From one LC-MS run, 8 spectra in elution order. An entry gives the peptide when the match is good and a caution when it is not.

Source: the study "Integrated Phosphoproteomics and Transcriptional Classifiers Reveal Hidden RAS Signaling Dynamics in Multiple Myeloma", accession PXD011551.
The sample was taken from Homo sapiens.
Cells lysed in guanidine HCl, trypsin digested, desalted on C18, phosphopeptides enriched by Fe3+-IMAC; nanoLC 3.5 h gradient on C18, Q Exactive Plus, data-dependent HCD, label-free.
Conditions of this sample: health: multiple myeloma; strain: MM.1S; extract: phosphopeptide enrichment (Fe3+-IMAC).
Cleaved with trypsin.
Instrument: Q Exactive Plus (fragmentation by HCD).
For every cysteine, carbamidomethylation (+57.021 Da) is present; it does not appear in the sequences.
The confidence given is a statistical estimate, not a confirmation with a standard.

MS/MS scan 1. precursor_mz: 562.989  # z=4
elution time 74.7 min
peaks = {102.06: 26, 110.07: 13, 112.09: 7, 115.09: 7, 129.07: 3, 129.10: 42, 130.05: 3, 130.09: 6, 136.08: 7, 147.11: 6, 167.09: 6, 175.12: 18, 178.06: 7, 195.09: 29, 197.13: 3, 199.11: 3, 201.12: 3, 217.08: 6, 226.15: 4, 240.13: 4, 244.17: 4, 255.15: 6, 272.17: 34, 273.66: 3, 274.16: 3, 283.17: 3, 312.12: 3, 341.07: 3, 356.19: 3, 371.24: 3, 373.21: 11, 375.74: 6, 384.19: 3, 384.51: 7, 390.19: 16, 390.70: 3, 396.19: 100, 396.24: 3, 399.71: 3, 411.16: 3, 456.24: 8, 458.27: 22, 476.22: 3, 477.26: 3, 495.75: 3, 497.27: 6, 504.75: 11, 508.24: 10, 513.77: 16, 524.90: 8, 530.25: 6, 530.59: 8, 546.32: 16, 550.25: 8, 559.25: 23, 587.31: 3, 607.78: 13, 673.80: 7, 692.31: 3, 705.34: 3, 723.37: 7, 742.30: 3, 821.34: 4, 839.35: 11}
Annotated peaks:
147.11	y1 +K
373.21	y3 +PE
742.30	y6 +TST[Phospho]
839.35	y7 +P
195.09	b2 +GH
411.16	b4 +TD
476.22	b9^2
129.10	y1-18
130.09	y1-17
456.24	y4-98
821.34	y7-18
312.12	b6-18^2
559.25	b11-98^2
607.78	b12-98^2
167.09	a2
102.06	E immonium
110.07	H immonium
112.09	R-17 immonium
Plausible peptides:
1. GHTDTEGRPPS[Phospho]PPPTST[Phospho]PEK with an M+1 precursor | 80%
2. GHTDTEGRPPS[Phospho]PPPTS[Phospho]TPEK with an M+1 precursor | 5%
Same sequence; the site is what is uncertain.

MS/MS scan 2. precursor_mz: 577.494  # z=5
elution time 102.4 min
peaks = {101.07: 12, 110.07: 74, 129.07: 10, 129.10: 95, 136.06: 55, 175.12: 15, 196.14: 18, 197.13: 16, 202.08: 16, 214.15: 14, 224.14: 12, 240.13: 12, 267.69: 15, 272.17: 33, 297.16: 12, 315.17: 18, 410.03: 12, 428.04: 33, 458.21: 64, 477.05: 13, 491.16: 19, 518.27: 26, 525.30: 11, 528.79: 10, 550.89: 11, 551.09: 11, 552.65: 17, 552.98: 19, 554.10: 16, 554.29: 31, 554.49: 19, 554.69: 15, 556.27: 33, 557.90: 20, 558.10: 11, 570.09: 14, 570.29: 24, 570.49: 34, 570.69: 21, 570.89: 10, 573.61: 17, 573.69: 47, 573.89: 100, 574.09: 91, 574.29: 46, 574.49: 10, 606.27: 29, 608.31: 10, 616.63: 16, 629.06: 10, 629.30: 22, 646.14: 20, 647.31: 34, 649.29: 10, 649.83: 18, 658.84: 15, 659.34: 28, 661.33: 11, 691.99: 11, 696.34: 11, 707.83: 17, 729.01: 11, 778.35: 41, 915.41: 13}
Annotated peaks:
175.12	y1 +R
518.27	y4 +QQS
647.31	y5 +E
778.35	y6 +M
915.41	y7 +H
458.21	y7^2
556.27	y9^2 +PV
629.30	y5-18
224.14	b2-18
101.07	a1
214.15	a2
573.69	precursor-18^5
573.89	precursor-17^5
110.07	H immonium
574.09	precursor-17^5 iso1
574.29	precursor-17^5 iso2
574.49	precursor-17^5 iso3
Plausible peptides:
1. QIKPLT[Phospho]QKEPVRADSPVHMEQQSR with an M+1 precursor | 45%
2. QIKPLTQKEPVRADS[Phospho]PVHMEQQSR with an M+1 precursor | 45%
Same sequence; the site is what is uncertain.

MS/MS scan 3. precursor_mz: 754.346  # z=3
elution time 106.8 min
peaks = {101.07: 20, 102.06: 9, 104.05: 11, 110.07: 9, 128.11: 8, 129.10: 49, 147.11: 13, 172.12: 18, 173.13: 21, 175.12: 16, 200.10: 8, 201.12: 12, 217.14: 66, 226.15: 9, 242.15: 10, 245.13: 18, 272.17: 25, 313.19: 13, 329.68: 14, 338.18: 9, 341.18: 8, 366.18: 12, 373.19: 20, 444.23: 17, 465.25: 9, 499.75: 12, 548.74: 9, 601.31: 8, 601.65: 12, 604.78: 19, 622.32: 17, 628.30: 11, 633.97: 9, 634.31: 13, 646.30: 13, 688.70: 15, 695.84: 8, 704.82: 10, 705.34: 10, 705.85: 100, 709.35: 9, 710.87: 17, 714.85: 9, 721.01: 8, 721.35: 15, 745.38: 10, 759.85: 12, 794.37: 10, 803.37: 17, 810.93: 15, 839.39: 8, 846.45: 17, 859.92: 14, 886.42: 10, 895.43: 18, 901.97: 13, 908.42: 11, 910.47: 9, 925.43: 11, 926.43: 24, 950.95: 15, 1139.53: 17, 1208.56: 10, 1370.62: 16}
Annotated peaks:
175.12	y1 +R
329.68	y5^2
548.74	y9^2
245.13	b2 +ML
373.19	b3 +Q
444.23	b4 +A
499.75	y9-98^2
759.85	y13-98^2
803.37	y14-98^2
859.92	y15-98^2
895.43	y16-98^2
217.14	a2
721.35	precursor-98^3
313.19	LQA internal
101.07	Q immonium
102.06	E immonium
104.05	M immonium
Plausible peptides:
1. MLQAISPKQS[Phospho]PSSS[Phospho]PTRER with an M+1 precursor | 50%
2. MLQAISPKQS[Phospho]PSS[Phospho]SPTRER with an M+1 precursor | 20%
3. MLQAISPKQS[Phospho]PS[Phospho]SSPTRER with an M+1 precursor | 15%
4. anything else | 15%
Same sequence; the site is what is uncertain.

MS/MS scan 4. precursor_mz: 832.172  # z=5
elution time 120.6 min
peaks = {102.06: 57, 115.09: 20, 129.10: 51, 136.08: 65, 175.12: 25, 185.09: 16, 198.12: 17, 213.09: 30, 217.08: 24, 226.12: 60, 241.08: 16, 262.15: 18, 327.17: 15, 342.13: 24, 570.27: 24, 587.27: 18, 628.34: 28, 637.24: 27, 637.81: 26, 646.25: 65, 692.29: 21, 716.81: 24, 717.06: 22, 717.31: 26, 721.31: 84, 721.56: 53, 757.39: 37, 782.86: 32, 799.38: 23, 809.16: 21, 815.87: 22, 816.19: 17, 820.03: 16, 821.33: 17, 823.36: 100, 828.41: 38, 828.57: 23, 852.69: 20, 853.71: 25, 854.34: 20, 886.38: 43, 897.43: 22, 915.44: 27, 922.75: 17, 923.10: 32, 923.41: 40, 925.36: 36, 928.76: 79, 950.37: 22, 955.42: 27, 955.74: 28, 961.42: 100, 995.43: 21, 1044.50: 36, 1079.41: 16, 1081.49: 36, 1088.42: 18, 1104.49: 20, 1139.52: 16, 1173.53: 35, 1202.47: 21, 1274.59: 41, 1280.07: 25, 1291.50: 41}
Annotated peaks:
175.12	y1 +R
226.12	y3^2 +FE
1081.49	y9
823.36	y14^2
852.69	y23^3
886.38	y24^3 +T
961.42	y26^3 +PQ
217.08	b2 +TD
628.34	b6
757.39	b7 +E
828.41	b8 +A
915.44	b9 +S
1044.50	b10 +E
1173.53	b11 +E
587.27	b11^2
1274.59	b12 +T
1280.07	y24-98^2
897.43	b9-18
828.57	precursor-17^5
327.17	TPQ internal
102.06	E immonium
Plausible peptides:
1. TDRVGVEASEETPQTSS[Phospho]SSARPGTPSDHQSQEASQFER with an M+1 precursor | 15%
2. TDRVGVEASEETPQTS[Phospho]SSSARPGTPSDHQSQEASQFER with an M+1 precursor | 15%
3. TDRVGVEASEETPQTSSSSARPGT[Phospho]PSDHQSQEASQFER with an M+1 precursor | 15%
4. TDRVGVEASEETPQTSSS[Phospho]SARPGTPSDHQSQEASQFER with an M+1 precursor | 15%
5. anything else | 40%
Same sequence; the site is what is uncertain.

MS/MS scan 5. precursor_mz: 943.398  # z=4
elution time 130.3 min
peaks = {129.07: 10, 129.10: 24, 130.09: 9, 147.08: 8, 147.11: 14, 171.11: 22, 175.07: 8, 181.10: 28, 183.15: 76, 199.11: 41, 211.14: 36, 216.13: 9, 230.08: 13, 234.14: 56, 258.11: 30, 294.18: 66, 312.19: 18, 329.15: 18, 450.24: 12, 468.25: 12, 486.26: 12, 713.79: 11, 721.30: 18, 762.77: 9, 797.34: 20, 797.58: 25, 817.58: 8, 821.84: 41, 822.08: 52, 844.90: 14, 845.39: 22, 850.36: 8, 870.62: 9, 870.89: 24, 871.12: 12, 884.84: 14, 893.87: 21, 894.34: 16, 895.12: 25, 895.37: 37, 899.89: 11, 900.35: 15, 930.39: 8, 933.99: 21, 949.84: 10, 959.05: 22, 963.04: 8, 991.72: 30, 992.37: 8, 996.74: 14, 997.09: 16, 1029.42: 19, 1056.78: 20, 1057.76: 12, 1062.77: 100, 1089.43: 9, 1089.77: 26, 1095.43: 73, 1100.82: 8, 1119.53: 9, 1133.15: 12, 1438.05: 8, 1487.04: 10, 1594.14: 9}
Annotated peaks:
147.11	y1 +K
234.14	y2 +S
721.30	y6
175.07	b2 +SS
486.26	b5 +TPL
129.10	y1-18
130.09	y1-17
216.13	y2-18
713.79	y12-98^2
900.35	y16-98^2
258.11	b3-18
468.25	b5-18
147.08	a2
294.18	TPL-18 internal
312.19	TPL internal
Plausible peptides:
1. SSTPLPTISSSAENTRQNGSNDSDRYS[Phospho]DNEEDSK with an M+2 precursor | 15%
2. SSTPLPTISSSAENTRQNGSN[Deamidated]DSDRY[Phospho]SDNEEDSK with an M+1 precursor | 15%
3. SSTPLPTISSSAENTRQNGSNDS[Phospho]DRYSDNEEDSK with an M+2 precursor | 10%
4. SSTPLPTISSSAENTRQN[Deamidated]GSNDSDRY[Phospho]SDNEEDSK with an M+1 precursor | 10%
5. anything else | 50%

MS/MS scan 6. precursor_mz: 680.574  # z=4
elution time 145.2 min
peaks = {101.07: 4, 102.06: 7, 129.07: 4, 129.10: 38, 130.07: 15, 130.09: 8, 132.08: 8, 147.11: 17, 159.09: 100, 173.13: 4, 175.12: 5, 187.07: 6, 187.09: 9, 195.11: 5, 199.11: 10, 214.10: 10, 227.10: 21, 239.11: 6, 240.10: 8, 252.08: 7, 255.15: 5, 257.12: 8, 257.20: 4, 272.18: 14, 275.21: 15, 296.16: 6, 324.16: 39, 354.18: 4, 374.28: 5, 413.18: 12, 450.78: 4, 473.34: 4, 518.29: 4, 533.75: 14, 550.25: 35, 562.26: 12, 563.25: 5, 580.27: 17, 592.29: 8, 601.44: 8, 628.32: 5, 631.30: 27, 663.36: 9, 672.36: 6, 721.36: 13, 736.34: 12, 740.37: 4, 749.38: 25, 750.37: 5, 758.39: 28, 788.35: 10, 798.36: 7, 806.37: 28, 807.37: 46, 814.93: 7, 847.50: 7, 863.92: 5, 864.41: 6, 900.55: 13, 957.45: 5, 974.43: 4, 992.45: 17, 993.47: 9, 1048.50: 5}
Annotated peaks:
147.11	y1 +K
275.21	y2 +K
374.28	y3 +V
473.34	y4 +V
601.44	y5 +K
900.55	y8 +PSD
450.78	y8^2
628.32	y11^2 +STS[Phospho]
721.36	y13^2 +GE
807.37	y15^2 +GD
863.92	y16^2 +I
257.12	b2 +QQ
354.18	b3 +P
580.27	b5 +PE
806.37	b7 +PE
992.45	b8 +W
129.10	y1-18
130.09	y1-17
257.20	y2-18
672.36	y13-98^2
758.39	y15-98^2
798.36	y15-18^2
814.93	y16-98^2
239.11	b2-18
240.10	b2-17
562.26	b5-18
788.35	b7-18
974.43	b8-18
101.07	a1
187.07	GE internal
195.11	PP internal
199.11	PE-28 internal
227.10	PE internal
324.16	PPE internal
413.18	PEW internal
550.25	PPEPE internal
102.06	E immonium
159.09	W immonium
Plausible peptides:
1. QQPPEPEWIGDGESTS[Phospho]PSDKVVKK with an M+1 precursor | 45%
2. QQPPEPEWIGDGES[Phospho]TSPSDKVVKK with an M+1 precursor | 40%
3. QQPPEPEWIGDGEST[Phospho]SPSDKVVKK with an M+1 precursor | 10%
Same sequence; the site is what is uncertain.

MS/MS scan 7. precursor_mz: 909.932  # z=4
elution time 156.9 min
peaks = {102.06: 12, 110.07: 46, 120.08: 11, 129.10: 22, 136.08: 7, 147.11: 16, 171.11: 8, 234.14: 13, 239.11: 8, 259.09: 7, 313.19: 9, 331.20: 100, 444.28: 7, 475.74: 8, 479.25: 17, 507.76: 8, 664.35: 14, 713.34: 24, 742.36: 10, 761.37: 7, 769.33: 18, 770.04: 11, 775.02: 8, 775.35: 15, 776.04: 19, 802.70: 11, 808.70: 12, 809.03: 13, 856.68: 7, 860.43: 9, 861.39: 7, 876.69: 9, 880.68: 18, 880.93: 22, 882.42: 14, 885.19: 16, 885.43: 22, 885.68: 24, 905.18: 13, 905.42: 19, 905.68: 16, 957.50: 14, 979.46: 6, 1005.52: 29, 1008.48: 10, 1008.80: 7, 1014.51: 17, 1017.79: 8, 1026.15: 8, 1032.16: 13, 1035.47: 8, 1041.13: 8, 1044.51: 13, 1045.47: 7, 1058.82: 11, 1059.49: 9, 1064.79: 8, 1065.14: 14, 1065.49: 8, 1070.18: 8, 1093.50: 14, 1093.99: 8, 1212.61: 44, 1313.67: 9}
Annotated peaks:
147.11	y1 +K
234.14	y2 +S
331.20	y3 +P
444.28	y4 +I
1014.51	y10
507.76	y10^2
1212.61	y12 +PT
1313.67	y13 +T
1008.48	y19^2
1093.50	b19^2
775.02	b20^3 +H
808.70	b21^3 +T
1041.13	b28^3
1064.79	b29^3 +A
129.10	y1-18
313.19	y3-18
1005.52	b10-98
713.34	b13-98^2
1044.51	b19-98^2
885.19	precursor-98^4
905.18	precursor-18^4
905.42	precursor-17^4
171.11	GL internal
239.11	HT internal
479.25	TTYL internal
102.06	E immonium
110.07	H immonium
136.08	Y immonium
775.35	b20^3 iso1
885.43	precursor-98^4 iso1
885.68	precursor-98^4 iso2
905.68	precursor-17^4 iso1
Plausible peptides:
1. RGLLSNHTGS[Phospho]PRS[Phospho]PSTTYLHTPTPSEDAAIPSK with an M+1 precursor | 50%
2. RGLLS[Phospho]NHTGSPRS[Phospho]PSTTYLHTPTPSEDAAIPSK with an M+1 precursor | 15%
3. RGLLSNHT[Phospho]GSPRS[Phospho]PSTTYLHTPTPSEDAAIPSK with an M+1 precursor | 5%
4. anything else | 30%
Same sequence; the site is what is uncertain.

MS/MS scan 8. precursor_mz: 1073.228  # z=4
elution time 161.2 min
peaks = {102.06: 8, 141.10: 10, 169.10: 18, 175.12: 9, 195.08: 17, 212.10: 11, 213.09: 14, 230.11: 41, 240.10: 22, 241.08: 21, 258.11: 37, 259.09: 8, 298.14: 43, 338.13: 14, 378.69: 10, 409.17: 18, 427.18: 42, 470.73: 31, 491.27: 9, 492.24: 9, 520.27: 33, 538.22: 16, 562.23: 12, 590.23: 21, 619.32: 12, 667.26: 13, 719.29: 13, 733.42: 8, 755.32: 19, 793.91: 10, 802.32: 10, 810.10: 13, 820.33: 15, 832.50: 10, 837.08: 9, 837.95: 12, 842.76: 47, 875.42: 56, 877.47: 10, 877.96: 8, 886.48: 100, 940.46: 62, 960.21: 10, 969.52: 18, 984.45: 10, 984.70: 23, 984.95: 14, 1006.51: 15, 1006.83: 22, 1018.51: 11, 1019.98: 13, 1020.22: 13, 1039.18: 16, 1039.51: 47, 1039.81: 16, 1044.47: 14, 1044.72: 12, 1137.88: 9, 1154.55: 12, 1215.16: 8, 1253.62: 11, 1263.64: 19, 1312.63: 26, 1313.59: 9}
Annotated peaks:
175.12	y1 +R
619.32	y6
378.69	y7^2 +H
940.46	y9 +PS
470.73	y9^2
520.27	y10^2 +V
1154.55	y11 +D
1253.62	y12 +V
837.95	y16^2
886.48	y17^2 +P
1018.51	y19^2 +PS[Phospho]
1312.63	y24^2
875.42	y24^3
258.11	b2 +QE
877.47	y17-18^2
877.96	y17-17^2
969.52	y19-98^2
1263.64	y24-98^2
240.10	b2-18
241.08	b2-17
338.13	b3-17
409.17	b4-17
538.22	b5-17
667.26	b6-17
230.11	a2
141.10	PA-28 internal
169.10	PA internal
298.14	EPA internal
427.18	EPAE internal
590.23	PES[Phospho]PV internal
719.29	PAEEYE internal
102.06	E immonium
Plausible peptides:
1. QEPAEEYETPES[Phospho]PVPPARS[Phospho]PS[Phospho]PPPKVVDVPSHASQSAR | 45%
2. QEPAEEYET[Phospho]PESPVPPARS[Phospho]PS[Phospho]PPPKVVDVPSHASQSAR | 35%
3. QEPAEEY[Phospho]ETPESPVPPARS[Phospho]PS[Phospho]PPPKVVDVPSHASQSAR | 5%
4. anything else | 15%
Same sequence; the site is what is uncertain.